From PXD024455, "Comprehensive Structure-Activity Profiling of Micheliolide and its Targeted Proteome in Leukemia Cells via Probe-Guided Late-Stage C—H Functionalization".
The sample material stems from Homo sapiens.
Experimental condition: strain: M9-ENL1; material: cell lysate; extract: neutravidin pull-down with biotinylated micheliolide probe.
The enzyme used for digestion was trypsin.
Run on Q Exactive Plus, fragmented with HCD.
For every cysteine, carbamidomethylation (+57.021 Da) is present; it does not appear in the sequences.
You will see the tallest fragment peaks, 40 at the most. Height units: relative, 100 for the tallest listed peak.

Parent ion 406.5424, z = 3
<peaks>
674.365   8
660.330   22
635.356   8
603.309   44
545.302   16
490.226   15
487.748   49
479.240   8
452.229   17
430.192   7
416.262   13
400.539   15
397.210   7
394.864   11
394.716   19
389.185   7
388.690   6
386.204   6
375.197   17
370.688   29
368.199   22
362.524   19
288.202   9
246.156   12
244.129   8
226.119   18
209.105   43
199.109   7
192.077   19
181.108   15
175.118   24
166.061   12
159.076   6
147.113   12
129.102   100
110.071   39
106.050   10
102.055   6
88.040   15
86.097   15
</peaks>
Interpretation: DKADKDEQIR
Assignment confidence: very high
Modifications: none
Precursor mass error: +0.5 ppm
Share of listed intensity explained: 39%
Backbone bonds with an ion: 9 of 9
Protein: DNA repair protein RAD50 (RAD50, Q92878)
Neutral mass: 1216.605 Da
Annotated peaks:
<peaks>
674.365   8 [none]
660.330   22 [y5]
635.356   8 [none]
603.309   44 [none]
545.302   16 [y4]
490.226   15 [none]
487.748   49 [y8^2+]
479.240   8 [y8-NH3^2+]
452.229   17 [y7^2+]
430.192   7 [b4]
416.262   13 [y3]
400.539   15 [p-H2O^3+]
397.210   7 [none]
394.864   11 [none]
394.716   19 [y6^2+]
389.185   7 [none]
388.690   6 [none]
386.204   6 [y6-NH3^2+]
375.197   17 [none]
370.688   29 [none]
368.199   22 [y9^3+]
362.524   19 [none]
288.202   9 [y2]
246.156   12 [none]
244.129   8 [b2]
226.119   18 [b2-H2O]
209.105   43 [none]
199.109   7 [none]
192.077   19 [none]
181.108   15 [none]
175.118   24 [y1]
166.061   12 [none]
159.076   6 [none]
147.113   12 [none]
129.102   100 [none]
110.071   39 [none]
106.050   10 [none]
102.055   6 [Imm-E]
88.040   15 [a1]
86.097   15 [Imm-L/I]
</peaks>